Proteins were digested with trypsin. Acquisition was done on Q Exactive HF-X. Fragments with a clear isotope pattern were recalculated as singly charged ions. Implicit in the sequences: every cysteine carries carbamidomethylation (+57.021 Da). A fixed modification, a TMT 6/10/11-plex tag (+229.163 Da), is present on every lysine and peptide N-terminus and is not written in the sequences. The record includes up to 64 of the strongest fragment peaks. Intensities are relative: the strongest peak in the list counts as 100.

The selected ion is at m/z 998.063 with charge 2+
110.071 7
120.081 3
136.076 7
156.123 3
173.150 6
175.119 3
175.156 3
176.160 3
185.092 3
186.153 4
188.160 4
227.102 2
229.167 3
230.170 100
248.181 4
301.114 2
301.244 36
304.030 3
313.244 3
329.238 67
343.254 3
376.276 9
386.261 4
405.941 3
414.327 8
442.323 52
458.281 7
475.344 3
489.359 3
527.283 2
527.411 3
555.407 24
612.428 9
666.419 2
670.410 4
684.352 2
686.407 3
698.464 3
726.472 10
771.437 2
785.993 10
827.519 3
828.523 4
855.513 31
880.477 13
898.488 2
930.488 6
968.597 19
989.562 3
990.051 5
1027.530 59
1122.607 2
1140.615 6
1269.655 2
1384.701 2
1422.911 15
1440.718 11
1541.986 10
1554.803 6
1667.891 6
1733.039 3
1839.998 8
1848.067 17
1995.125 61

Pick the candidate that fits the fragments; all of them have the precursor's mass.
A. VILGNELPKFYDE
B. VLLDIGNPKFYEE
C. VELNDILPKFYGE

A
How many b and y ions does each candidate match? 14 for A, 5 for B and 3 for C.

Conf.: confident
Identified fragments: 1027.530 y6, 1140.615 y7, 1269.655 y8, 1440.718 y10, 329.238 b1, 442.323 b2, 555.407 b3, 612.428 b4, 726.472 b5, 855.513 b6, 968.597 b7, 1422.911 b9, 1733.039 b11, 1848.067 b12, 1122.607 y7-18, 301.244 a1, 414.327 a2, 527.411 a3, 827.519 a6, 1995.125 parent, 301.114 int GNE, 880.477 int PKFYD, 120.081 Imm-F, 136.076 Imm-Y, 230.170 whole tag